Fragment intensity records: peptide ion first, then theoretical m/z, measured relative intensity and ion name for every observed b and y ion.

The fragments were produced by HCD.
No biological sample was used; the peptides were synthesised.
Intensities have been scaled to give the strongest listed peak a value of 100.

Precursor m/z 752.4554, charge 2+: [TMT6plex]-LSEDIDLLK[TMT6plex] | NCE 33
343.254 49 b1
376.276 67 y1
430.286 16 b2
489.360 27 y2
559.329 19 b3
602.444 77 y3
674.356 82 b4
717.471 26 y4
787.440 17 b5
830.555 47 y5
902.467 100 b6
945.582 18 y6
1015.551 38 b7
1074.624 14 y7
1128.635 33 b8
1161.656 48 y8

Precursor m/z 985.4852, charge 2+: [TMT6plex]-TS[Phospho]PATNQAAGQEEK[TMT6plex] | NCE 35
331.218 37 b1
376.276 71 y1
498.216 57 b2
505.318 43 y2
634.361 26 y3
666.306 12 b4
762.419 12 y4
819.441 53 y5
890.478 52 y6
961.515 42 y7
1080.492 7 b8
1089.574 20 y8
1151.530 9 b9
1203.617 27 y9
1304.664 25 y10
1472.754 100 y12

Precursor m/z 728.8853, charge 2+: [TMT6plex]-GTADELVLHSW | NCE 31
205.097 2 y1
292.129 8 y2
388.239 1 b2
429.188 31 y3
459.276 2 b3
542.272 8 y4
574.303 18 b4
583.324 36 b9++
626.840 41 b10++
641.341 2 y5
703.346 30 b5
754.425 1 y6
816.430 65 b6
883.467 2 y7
915.498 98 b7
1028.583 100 b8
1165.641 2 b9

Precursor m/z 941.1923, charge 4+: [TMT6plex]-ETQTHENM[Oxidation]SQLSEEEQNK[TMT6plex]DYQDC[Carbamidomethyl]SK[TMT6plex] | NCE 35
359.213 18 b1
376.276 36 y1
413.716 64 b5++
460.260 14 b2
463.308 18 y2
478.238 77 b6++
535.259 95 b7++
588.319 59 b3
608.777 27 b8++
623.338 73 y3
652.293 32 b9++
689.367 100 b4
716.322 23 b10++
738.365 32 y4
751.390 14 y8++
772.864 14 b11++
808.411 23 y9++
826.426 45 b5
849.408 14 y17+++
866.424 23 y5
872.440 23 y10++
936.962 23 y11++
955.468 36 b6
1001.483 32 y12++
1029.487 55 y6
1066.004 27 y13++
1069.511 23 b7
1101.503 9 y23+++
1109.520 82 y14++
1144.514 27 y7
1166.062 41 y15++
1230.092 14 y16++
1273.608 23 y17++

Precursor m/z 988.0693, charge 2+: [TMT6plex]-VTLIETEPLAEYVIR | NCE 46
175.119 82 y1
288.203 16 y2
329.239 91 b1
387.271 9 y3
430.286 100 b2
543.370 69 b3
550.335 30 y4
656.454 42 b4
679.377 6 y5
750.414 6 y6
785.497 37 b5
863.499 2 y7
886.545 12 b6
960.551 38 y8
1015.587 21 b7
1089.594 3 y9
1190.642 7 y10
1319.684 4 y11
1432.768 3 y12

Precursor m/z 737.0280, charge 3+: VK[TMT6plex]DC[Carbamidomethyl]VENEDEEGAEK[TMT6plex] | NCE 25
376.276 50 y1
480.755 11 b6++
505.318 67 y2
537.776 11 b7++
576.355 33 y3
602.297 22 b8++
633.377 100 y4
659.811 22 b9++
724.332 33 b10++
732.391 22 b4
762.419 50 y5
788.854 22 b11++
831.460 28 b5
852.883 11 b13++
891.462 22 y6
960.502 17 b6
1006.489 33 y7
1135.532 11 y8
1249.575 11 y9

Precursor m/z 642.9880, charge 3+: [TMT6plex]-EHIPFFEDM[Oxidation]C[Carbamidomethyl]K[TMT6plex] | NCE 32
248.639 3 b2++
268.657 2 y2++
305.182 12 b3++
342.175 5 y3++
353.708 17 b4++
359.213 6 b1
376.276 22 y1
399.688 4 y4++
427.242 25 b5++
496.272 64 b2
500.776 6 b6++
536.306 35 y2
537.744 4 y6++
565.298 5 b7++
609.356 100 b3
622.811 14 b8++
659.804 16 y8++
683.342 12 y3
696.329 2 b9++
706.409 2 b4
716.346 2 y9++
798.369 19 y4
853.477 12 b5
927.411 15 y5
1000.545 4 b6
1074.480 11 y6
1129.588 3 b7
1221.548 3 y7
1244.615 2 b8
1318.601 2 y8

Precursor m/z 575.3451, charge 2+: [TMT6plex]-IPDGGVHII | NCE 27
245.186 3 y2
343.254 6 b1
382.245 7 y3
453.256 100 b7++
509.798 48 b8++
555.334 9 b3
595.356 5 y6
669.377 2 b5
768.445 19 b6
807.436 3 y8
905.504 3 b7